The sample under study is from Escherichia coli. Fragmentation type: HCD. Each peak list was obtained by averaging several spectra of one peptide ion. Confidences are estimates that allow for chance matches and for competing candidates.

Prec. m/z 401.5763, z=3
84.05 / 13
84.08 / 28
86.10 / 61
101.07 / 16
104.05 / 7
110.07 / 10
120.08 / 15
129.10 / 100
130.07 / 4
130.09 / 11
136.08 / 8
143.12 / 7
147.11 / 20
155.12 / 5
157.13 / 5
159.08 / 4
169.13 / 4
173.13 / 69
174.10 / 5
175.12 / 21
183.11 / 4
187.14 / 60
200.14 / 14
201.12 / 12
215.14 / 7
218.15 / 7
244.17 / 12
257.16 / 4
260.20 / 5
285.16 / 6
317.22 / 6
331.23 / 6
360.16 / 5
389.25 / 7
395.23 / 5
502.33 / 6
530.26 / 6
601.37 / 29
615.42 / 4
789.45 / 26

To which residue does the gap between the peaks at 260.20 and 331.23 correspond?
Peak-to-peak difference 71.03; matches alanine (A), residue mass 71.04.

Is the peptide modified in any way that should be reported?
None.

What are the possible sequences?
TLAKPDFVALK (confident, 99%)

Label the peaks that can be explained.
147.11  y1
260.20  y2
331.23  y3
789.45  y7
395.23  y7++
215.14  b2
129.10  y1-H2O
130.09  y1-NH3
187.14  a2
360.16  int. PDF
530.26  int. PDFVA
84.08  Imm-K-NH3
86.10  Imm-L/I
120.08  Imm-F

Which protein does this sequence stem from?
Trehalose-6-phosphate hydrolase (treC, P28904), residues 291 to 301.

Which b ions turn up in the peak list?
b2.

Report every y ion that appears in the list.
y1, y2, y3 and y7.

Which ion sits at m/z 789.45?
You are looking at y7 at m/z 789.45, which corresponds to the last 7 residues (PDFVALK), charge 1+.